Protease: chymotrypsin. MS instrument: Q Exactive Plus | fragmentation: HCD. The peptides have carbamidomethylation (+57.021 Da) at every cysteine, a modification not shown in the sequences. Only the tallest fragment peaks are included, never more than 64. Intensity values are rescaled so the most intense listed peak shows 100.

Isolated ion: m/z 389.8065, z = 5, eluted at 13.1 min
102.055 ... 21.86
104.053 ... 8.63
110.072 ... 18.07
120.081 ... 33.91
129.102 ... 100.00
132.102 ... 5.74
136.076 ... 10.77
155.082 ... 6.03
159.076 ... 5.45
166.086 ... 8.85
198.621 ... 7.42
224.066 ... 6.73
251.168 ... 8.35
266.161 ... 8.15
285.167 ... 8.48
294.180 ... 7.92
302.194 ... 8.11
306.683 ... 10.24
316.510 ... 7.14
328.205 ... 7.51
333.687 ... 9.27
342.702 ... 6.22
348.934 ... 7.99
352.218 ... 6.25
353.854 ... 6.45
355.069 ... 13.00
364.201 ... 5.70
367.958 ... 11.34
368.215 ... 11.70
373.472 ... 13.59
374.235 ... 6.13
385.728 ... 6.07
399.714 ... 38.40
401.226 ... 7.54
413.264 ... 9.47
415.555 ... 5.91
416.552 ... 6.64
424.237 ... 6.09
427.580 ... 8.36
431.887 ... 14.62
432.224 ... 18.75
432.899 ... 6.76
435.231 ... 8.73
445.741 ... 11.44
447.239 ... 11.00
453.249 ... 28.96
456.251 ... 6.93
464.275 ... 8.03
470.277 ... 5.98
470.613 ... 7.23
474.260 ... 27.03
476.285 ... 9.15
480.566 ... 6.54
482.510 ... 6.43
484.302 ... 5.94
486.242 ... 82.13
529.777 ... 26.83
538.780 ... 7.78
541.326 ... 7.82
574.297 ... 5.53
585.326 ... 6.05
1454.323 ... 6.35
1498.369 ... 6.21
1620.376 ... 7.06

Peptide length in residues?
Peptide length = 16 residues.

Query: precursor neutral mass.
By the relation M = (m/z − 1.00728) × 5, M is 1943.996 Da.

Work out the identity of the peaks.
166.086: y1 | 294.180: y2 | 474.260: y7(2+) | 316.510: y7(3+) | 538.780: y8(2+) | 574.297: y9(2+) | 285.167: b2 | 413.264: b3 | 541.326: b4 | 306.683: b5(2+) | 399.714: b7(2+) | 435.231: b8(2+) | 529.777: y8-H2O(2+) | 198.621: b3-NH3(2+) | 333.687: b6-NH3(2+) | 102.055: imm(E) | 104.053: imm(M) | 110.072: imm(H) | 120.081: imm(F)

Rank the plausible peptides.
1) RQKQAADAEMEKHKKF 99%

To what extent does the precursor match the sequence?
Theory gives m/z 389.8073; the error is then -2.0 ppm.

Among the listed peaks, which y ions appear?
y1, y2, y7, y8 and y9.

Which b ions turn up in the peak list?
b2, b3, b4, b5, b7 and b8.

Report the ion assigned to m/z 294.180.
m/z 294.180 = y2; the last 2 residues (KF), charge 1+.